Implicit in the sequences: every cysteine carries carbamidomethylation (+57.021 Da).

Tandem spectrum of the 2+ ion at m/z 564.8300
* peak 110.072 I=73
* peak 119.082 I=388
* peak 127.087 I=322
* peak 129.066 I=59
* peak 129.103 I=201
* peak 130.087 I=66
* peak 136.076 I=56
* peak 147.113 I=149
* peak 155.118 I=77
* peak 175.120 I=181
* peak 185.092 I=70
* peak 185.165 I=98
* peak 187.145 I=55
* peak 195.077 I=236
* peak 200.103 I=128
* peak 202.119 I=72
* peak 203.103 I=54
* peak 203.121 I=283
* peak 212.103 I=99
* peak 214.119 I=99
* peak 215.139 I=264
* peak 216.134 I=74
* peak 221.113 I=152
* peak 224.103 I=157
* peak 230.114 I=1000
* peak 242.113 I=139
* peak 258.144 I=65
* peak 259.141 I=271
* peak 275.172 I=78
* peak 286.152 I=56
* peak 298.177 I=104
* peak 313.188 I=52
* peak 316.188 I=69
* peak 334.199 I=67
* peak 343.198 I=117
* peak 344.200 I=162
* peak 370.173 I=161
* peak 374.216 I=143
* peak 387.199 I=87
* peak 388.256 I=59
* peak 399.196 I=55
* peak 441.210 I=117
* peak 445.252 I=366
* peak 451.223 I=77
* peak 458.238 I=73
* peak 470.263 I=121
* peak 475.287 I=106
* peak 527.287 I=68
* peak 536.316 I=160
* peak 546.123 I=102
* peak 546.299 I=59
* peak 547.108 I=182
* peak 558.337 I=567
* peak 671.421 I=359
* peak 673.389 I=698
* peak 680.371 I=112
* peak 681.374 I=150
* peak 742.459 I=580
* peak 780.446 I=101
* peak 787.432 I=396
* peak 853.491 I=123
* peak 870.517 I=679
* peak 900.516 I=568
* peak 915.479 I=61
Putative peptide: [+43.0058]-SKQAILAAQR, 99%
Modifications: carbamylation on the N-terminus; Formula: C47H85N17O15; Precursor error: +3.8 ppm; Explained intensity: 33%; Backbone bonds with an ion: 7 of 9; Organism: Homo sapiens
Explained peaks: y8 = 870.517, y7 = 742.459, y5 = 558.337, y4 = 445.252, y6 = 671.421, b2 = 259.141, y1 = 175.120, b3-NH3 = 370.173, y3 = 374.216, b2-NH3 = 242.113, y8-NH3 = 853.491, b4-NH3 = 441.210, b3 = 387.199, b4 = 458.238, y2-NH3 = 286.152, internal-QAI = 313.188
Probable second peptide in the scan: TQLNPTSLQK (2+), giving y1 = 147.113, b2 = 230.114, y2 = 275.172, b3 = 343.198, y3 = 388.256, y4 = 475.287, y6 = 673.389, y7 = 787.432, y8 = 900.516

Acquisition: Taxonomy: Homo sapiens. Sample conditions: strain: HEK293T; material: cells; method: Q Exactive, data-dependent MS/MS. Proteolytic enzyme: trypsin. Ions fragmented via HCD.